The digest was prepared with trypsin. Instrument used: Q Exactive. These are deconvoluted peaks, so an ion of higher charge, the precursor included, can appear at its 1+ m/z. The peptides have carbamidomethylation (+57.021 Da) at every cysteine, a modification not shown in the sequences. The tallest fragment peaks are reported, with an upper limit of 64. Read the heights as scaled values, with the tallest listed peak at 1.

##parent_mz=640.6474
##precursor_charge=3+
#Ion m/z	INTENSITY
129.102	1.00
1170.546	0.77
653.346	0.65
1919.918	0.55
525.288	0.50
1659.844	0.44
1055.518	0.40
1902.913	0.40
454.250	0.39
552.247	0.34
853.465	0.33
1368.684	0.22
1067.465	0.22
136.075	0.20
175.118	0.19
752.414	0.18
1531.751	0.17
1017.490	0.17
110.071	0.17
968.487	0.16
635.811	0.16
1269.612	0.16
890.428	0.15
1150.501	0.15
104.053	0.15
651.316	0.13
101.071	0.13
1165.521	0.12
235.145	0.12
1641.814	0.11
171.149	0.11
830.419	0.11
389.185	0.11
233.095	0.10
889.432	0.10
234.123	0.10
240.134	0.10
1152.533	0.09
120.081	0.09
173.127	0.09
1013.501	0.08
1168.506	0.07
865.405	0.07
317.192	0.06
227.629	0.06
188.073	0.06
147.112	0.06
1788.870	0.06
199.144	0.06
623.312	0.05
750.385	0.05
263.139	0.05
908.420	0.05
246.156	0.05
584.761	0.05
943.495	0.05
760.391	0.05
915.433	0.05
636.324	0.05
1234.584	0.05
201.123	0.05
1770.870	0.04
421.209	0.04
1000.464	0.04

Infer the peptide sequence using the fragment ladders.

The neutral mass calculated from the precursor m/z 640.6474 and charge 3+ is 1918.920 Da.

y ions in order from the C-terminus, measured from water plus a proton (19.018):
y1 175.118: +156.100 = R
y2 246.156: +71.038 = A
y3 317.192: +71.036 = A
y4 454.250: +137.058 = H
y5 525.288: +71.038 = A
y6 653.346: +128.058 = Q
y7 752.414: +99.068 = V
y8 853.465: +101.051 = T
y9 968.487: +115.022 = D
y10 1055.518: +87.031 = S
y11 1170.546: +115.028 = D
y12 1269.612: +99.066 = V
y13 1368.684: +99.072 = V
y14 1531.751: +163.067 = Y
y15 1659.844: +128.093 = K
y16 1788.870: +129.026 = E
Intact peptide (MH+) less the final y ion: 131.06 = M

Take a proton (1.007) as the start and read the b series from the N-terminus:
b 389.185: +388.178 = a gap that this step does not resolve
b 552.247: +163.062 = Y
b 651.316: +99.069 = V
b 750.385: +99.069 = V
b 865.405: +115.020 = D
b 1067.465: +202.060 = perhaps A + M, or D + S (order unknown)
b 1168.506: +101.041 = T

The sequence assigned to this spectrum is MEKYVVDSDTVQAHAAR, and its computed mass is 1918.921 Da.

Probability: 0.99
Assigned peaks:
  175.118 y1
  246.156 y2
  317.192 y3
  454.250 y4
  227.629 y4^2
  525.288 y5
  653.346 y6
  752.414 y7
  853.465 y8
  968.487 y9
  1055.518 y10
  1170.546 y11
  1269.612 y12
  1368.684 y13
  1531.751 y14
  1659.844 y15
  830.419 y15^2
  1788.870 y16
  389.185 b3
  552.247 b4
  651.316 b5
  750.385 b6
  865.405 b7
  1067.465 b9
  1168.506 b10
  584.761 b10^2
  636.324 y6-17
  1152.533 y11-18
  1770.870 y16-18
  1150.501 b10-18
  233.095 a2
  1919.918 precursor
  171.149 VV-28 internal
  173.127 TV-28 internal
  199.144 VV internal
  201.123 TV internal
  235.145 YV-28 internal
  263.139 YV internal
  421.209 EKY internal
  101.071 imm. Q
  104.053 imm. M
  110.071 imm. H
  136.075 imm. Y